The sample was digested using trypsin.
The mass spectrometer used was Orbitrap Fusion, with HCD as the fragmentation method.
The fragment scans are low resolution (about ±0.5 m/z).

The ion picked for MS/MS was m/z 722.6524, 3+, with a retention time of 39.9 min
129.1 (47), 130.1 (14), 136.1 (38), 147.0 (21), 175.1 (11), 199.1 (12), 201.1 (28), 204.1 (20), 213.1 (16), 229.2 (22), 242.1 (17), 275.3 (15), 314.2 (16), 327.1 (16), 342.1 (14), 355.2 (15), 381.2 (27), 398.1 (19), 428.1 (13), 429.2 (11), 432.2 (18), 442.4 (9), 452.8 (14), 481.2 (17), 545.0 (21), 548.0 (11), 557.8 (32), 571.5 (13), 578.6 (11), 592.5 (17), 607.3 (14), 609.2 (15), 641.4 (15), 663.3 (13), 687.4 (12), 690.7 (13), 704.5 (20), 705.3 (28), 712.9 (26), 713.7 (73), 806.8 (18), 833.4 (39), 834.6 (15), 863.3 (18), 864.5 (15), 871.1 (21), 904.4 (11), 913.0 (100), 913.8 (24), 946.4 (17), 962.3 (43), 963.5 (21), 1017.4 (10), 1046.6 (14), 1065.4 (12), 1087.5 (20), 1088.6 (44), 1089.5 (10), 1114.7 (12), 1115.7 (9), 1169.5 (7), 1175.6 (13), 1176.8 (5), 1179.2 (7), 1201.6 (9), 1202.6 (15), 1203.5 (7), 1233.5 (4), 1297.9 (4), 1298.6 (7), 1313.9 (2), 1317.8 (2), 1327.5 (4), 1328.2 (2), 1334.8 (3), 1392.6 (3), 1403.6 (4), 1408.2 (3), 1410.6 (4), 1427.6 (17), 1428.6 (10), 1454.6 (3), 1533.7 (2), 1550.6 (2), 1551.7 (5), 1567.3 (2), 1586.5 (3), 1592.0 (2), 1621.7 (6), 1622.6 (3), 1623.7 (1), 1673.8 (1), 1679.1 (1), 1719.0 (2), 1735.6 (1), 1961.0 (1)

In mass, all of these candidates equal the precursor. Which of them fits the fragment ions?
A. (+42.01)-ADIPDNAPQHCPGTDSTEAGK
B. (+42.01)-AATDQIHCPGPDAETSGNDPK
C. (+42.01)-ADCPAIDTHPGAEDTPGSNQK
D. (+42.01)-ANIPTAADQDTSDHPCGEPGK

Answer: A
Match counts for b and y ions: 15 for A, 3 for B, 6 for C and 5 for D.

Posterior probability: 0.99
Peaks accounted for: 129.1 is y1-H2O, 147.0 is y1, 201.1 is a2, 204.1 is y2, 229.2 is b2, 275.3 is y3, 314.2 is a3, 342.1 is b3, 592.5 is y6, 609.2 is y18^3, 705.3 is y14-H2O^2, 806.8 is y16^2, 913.0 is y18^2, 946.4 is b18^2 or b9-H2O, 962.3 is y10, 963.5 is y10 isotope, 1065.4 is y11, 1202.6 is y12, 1203.5 is y12 isotope, 1410.6 is y14-NH3, 1427.6 is y14, 1428.6 is y14 isotope